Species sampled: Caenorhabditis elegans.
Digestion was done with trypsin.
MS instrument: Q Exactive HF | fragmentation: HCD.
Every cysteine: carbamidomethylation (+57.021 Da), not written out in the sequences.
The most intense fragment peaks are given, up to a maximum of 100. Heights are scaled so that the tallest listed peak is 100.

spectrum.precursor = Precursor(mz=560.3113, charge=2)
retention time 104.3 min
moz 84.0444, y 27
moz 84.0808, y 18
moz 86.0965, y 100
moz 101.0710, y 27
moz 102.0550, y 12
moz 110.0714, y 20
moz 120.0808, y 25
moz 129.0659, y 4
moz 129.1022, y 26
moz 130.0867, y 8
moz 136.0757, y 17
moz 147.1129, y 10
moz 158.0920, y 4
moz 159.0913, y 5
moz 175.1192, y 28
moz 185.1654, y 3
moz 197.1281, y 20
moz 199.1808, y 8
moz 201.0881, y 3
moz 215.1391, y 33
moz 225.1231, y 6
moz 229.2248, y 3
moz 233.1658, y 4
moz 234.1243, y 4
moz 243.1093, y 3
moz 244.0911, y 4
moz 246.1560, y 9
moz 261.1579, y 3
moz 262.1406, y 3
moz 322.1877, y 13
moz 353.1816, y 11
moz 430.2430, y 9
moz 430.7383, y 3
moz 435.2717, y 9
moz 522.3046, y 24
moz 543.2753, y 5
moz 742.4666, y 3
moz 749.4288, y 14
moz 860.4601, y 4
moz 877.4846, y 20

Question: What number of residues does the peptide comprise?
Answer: A total of 9 residues.

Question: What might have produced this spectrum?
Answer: EIQNLSLFR
Probability: 99%
Could also be: none found

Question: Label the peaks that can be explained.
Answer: 175.1192 y_1; 322.1877 y_2; 435.2717 y_3; 522.3046 y_4; 749.4288 y_6; 877.4846 y_7; 158.0920 y_1-NH3; 860.4601 y_7-NH3; 430.2430 y_7-H2O 2+; 430.7383 y_7-NH3 2+; 225.1231 b_2-H2O; 353.1816 b_3-H2O; 102.0550 a_1; 215.1391 a_2; 233.1658 int. LF-CO; 243.1093 int. QN; 261.1579 int. LF; 84.0444 imm(E-H2O); 86.0965 imm(L/I); 101.0710 imm(Q); 120.0808 imm(F)

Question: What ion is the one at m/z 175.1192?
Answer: The annotation at m/z 175.1192 is y_1, which stands for the last residue (R), charge 1+.

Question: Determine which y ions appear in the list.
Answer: y1, y2, y3, y4, y6 and y7.